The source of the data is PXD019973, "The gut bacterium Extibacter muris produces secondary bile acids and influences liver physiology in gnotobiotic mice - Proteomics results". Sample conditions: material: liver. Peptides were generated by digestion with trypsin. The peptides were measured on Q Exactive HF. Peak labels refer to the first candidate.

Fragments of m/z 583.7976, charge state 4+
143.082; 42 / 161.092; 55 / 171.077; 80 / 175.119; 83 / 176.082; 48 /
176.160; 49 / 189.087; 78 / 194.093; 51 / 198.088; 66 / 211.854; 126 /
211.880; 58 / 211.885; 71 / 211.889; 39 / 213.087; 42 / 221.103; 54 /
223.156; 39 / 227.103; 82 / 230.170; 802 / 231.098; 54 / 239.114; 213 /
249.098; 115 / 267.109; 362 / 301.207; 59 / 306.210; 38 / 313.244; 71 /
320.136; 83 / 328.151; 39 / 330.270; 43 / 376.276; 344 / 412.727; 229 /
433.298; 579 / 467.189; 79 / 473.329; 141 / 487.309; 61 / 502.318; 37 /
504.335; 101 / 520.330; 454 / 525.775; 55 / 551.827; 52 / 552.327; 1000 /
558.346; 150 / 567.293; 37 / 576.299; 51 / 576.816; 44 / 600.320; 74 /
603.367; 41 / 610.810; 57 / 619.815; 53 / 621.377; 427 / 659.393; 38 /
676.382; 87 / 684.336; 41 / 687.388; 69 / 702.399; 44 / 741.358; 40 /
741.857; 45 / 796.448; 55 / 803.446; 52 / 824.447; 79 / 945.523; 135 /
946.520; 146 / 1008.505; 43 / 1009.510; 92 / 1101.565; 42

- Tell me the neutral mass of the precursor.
  In daltons, 2331.161, from (m/z − 1.00728) × 4.

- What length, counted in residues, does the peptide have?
  17 residues.

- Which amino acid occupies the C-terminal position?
  K (lysine).

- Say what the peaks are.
  int TS-CO: 161.092
int TS-H2O: 171.077
int TS: 189.087
int ET-H2O: 213.087
int PE: 227.103
whole tag: 230.170
int ET: 231.098
a2: 239.114
b2-H2O: 249.098
b2: 267.109
b3-H2O: 320.136
int PET: 328.151
y1: 376.276
b5^2: 412.727
y2: 433.298
b4: 467.189
int EK(tmt): 487.309
y3-H2O: 502.318
y3: 520.330
b7^2: 525.775
int AEK(tmt): 558.346
b8-H2O^2: 567.293
b8^2: 576.299
y4-H2O: 603.367
b9-H2O^2: 610.810
b9^2: 619.815
y4: 621.377
b10^2: 684.336
int EAEK(tmt): 687.388
b11^2: 741.358
b11^2 13C: 741.857
a5: 796.448
b5: 824.447

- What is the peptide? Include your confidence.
  * HEAEK(tmt)PETSENTETSGK(tmt) (almost certain, 99%)

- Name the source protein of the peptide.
  LIM domain and actin-binding protein 1 (Lima1, Q9ERG0), residues 170 to 186.

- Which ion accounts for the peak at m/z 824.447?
  m/z 824.447 represents b5, namely the first 5 residues (HEAEK), charge 1+.

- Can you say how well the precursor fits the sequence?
  +0.7 ppm, based on a calculated m/z of 583.7972.